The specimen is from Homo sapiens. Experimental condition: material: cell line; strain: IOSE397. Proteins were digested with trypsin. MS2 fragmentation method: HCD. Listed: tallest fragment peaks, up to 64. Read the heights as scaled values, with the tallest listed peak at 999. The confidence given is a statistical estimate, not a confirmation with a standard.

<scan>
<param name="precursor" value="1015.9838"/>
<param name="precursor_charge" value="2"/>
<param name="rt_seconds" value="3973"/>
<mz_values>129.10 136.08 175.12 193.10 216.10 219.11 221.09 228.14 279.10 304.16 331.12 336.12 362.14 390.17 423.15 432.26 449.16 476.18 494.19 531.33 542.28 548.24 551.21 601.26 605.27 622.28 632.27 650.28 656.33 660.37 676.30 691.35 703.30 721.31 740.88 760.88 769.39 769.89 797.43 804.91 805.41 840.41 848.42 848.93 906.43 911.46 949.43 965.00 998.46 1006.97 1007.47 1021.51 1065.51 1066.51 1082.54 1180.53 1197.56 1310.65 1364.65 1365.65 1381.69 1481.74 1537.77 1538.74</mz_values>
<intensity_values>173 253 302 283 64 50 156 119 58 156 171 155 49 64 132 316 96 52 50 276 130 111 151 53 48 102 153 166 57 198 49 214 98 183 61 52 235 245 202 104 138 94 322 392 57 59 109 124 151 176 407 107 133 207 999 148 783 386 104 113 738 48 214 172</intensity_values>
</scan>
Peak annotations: 175.12 is y1; 304.16 is y2; 432.26 is y3; 531.33 is y4; 660.37 is y5; 797.43 is y6; 911.46 is y7; 1082.54 is y9; 1197.56 is y10; 1310.65 is y11; 1381.69 is y12; 691.35 is y12++; 740.88 is y13++; 1537.77 is y14; 769.39 is y14++; 804.91 is y15++; 848.42 is y16++; 221.09 is b2; 336.12 is b3; 423.15 is b4; 494.19 is b5; 551.21 is b6; 650.28 is b7; 721.31 is b8; 949.43 is b10; 1065.51 is y9-NH3; 1180.53 is y10-NH3; 1364.65 is y12-NH3; 760.88 is y14-NH3++; 476.18 is b5-H2O; 632.27 is b7-H2O; 703.30 is b8-H2O; 193.10 is a2; 622.28 is a7; 1006.97 is prec-H2O++; 1007.47 is prec-NH3++; 216.10 is internal-SAG; 228.14 is internal-AGV; 279.10 is internal-YD; 331.12 is internal-DSAG; 136.08 is Y immonium; 769.89 is y14++ 13C; 805.41 is y15++ 13C; 848.93 is y16++ 13C; 1365.65 is y12-NH3 13C
Interpretation: GYDSAGVAIDGNNHEVKER
Chance of being right: 99%
Formula: C84H131N27O32 | Calculated mass: 2029.9453 Da | Mass error: +3.8 ppm | Intensity explained: 84% | Cleavages seen: 16 of 18 | From protein: Glutamine--fructose-6-phosphate aminotransferase [isomerizing] 2 (GFPT2, O94808) | Observed mass: 2029.953 Da